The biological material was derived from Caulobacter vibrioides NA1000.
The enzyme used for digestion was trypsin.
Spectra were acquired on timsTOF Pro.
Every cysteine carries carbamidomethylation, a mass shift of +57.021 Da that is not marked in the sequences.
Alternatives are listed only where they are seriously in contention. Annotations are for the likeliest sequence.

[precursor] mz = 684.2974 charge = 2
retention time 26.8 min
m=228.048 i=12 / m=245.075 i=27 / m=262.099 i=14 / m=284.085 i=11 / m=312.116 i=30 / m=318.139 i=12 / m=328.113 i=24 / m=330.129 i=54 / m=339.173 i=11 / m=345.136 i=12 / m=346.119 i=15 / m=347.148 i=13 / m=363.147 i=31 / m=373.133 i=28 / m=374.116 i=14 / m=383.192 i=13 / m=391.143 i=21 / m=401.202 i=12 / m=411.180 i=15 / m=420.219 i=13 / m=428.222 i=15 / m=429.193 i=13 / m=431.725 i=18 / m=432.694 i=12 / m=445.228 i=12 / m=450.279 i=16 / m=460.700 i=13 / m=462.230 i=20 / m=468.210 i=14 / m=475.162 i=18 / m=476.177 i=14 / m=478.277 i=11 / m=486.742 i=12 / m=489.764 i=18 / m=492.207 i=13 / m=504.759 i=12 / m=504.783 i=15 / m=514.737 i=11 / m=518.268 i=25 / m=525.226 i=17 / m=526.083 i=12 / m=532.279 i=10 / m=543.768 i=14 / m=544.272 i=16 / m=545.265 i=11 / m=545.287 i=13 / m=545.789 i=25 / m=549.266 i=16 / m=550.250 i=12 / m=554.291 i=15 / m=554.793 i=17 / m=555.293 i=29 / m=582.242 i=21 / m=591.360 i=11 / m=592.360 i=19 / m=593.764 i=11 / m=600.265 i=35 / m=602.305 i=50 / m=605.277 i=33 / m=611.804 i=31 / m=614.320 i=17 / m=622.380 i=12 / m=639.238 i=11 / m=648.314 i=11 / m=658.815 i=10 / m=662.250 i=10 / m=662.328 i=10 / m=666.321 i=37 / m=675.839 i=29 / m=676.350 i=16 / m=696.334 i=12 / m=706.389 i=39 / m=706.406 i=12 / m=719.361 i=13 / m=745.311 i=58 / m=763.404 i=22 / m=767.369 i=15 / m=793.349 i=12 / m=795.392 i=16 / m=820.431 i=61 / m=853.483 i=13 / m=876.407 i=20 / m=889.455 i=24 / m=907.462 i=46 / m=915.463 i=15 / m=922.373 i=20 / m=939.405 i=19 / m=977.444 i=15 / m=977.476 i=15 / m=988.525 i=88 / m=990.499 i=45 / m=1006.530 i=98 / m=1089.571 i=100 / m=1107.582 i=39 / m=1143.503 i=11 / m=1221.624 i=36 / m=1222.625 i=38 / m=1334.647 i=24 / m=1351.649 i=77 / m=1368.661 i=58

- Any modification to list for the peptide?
  Negative.

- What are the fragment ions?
  b3-H2O	312.116
b3	330.129
y3-H2O	373.133
y3-NH3	374.116
y3	391.143
a4	401.202
b4-H2O	411.180
b4	429.193
b5-H2O	468.210
y4-NH3	475.162
b6-H2O	525.226
b7-H2O	582.242
b7	600.265
y5	605.277
b8-H2O	745.311
b9	876.407
y9-NH3	922.373
y9	939.405
b10	977.444

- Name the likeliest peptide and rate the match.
  EEAVGGGYLTNEE (99%)